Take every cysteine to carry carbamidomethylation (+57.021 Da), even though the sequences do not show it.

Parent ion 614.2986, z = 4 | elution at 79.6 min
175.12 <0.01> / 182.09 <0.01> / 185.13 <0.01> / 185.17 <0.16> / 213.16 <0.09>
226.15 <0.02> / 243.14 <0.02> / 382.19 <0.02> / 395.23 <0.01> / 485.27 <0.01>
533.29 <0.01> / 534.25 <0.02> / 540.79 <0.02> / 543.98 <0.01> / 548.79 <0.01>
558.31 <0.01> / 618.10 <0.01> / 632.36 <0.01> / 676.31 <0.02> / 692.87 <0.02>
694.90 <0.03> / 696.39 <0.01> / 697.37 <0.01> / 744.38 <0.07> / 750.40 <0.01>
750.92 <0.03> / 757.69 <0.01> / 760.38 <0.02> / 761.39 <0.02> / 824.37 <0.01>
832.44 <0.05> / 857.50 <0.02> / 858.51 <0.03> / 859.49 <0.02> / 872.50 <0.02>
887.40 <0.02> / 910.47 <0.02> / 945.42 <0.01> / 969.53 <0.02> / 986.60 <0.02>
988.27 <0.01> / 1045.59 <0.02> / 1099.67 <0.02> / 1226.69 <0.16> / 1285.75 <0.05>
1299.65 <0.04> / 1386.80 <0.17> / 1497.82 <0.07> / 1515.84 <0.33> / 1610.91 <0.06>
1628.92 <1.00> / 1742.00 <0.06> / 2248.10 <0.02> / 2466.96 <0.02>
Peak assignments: y1 (175.12), y3++ (182.09), b2 (185.13), y10++ (485.27), y6 (534.25), y11-NH3++ (540.79), y8 (744.38), y18++ (887.40), y10 (969.53), y13 (1299.65)
Top candidate: ALM[Oxidation]IHVGGDNMSDQPKPLGGGGMR
Certainty: more likely than not, 75%
Other possibilities: ALMIHVGGDNM[Oxidation]SDQPKPLGGGGMR, less likely, 15%
Precursor neutral mass: 2453.165 Da

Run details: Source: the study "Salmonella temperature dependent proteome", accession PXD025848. The specimen is from Salmonella enterica subsp. enterica serovar Typhimurium str. 14028S. The sample: strain: 14028s (NCTC 12023); genotype: wild type; material: whole cell lysate; treatment: growth temperature 20 °C; medium: LB medium. The proteins underwent trypsin digestion. Instrument | Q Exactive.